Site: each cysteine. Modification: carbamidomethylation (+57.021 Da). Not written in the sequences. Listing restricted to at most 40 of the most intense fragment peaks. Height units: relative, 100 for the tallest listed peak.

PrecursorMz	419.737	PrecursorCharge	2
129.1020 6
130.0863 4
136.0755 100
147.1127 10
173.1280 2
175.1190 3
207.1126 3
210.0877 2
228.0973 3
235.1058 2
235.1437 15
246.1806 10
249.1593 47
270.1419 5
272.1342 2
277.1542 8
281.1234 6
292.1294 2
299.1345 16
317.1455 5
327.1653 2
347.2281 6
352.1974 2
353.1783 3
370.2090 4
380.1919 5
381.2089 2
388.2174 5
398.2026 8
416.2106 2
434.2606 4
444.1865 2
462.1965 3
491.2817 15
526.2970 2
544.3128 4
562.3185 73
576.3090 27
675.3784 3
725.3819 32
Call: LYAGSTVK 99%
Formula: C38H63N9O12
Theoretical neutral mass: 837.4596 Da
Explained intensity: 73%
Bonds covered: 7 of 7
Neutral mass: 837.459 Da
Residues whose order the peaks leave open: none
Fragment ions:
129.1020 6 y1-H2O
130.0863 4 y1-NH3
136.0755 100 immonium Y
147.1127 10 y1
173.1280 2 unassigned
175.1190 3 unassigned
207.1126 3 internal-YA-CO
210.0877 2 unassigned
228.0973 3 unassigned
235.1058 2 internal-YA
235.1437 15 unassigned
246.1806 10 y2
249.1593 47 a2
270.1419 5 unassigned
272.1342 2 unassigned
277.1542 8 b2
281.1234 6 unassigned
292.1294 2 internal-YAG
299.1345 16 unassigned
317.1455 5 internal-AGST
327.1653 2 unassigned
347.2281 6 y3
352.1974 2 unassigned
353.1783 3 unassigned
370.2090 4 unassigned
380.1919 5 unassigned
381.2089 2 unassigned
388.2174 5 unassigned
398.2026 8 unassigned
416.2106 2 unassigned
434.2606 4 y4
444.1865 2 unassigned
462.1965 3 unassigned
491.2817 15 y5
526.2970 2 unassigned
544.3128 4 y6-H2O
562.3185 73 y6
576.3090 27 unassigned
675.3784 3 unassigned
725.3819 32 y7

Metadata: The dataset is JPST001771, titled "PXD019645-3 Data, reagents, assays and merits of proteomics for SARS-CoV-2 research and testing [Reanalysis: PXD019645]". Sample details: material: cells. Digest: trypsin. Spectrometer: Orbitrap Fusion Lumos.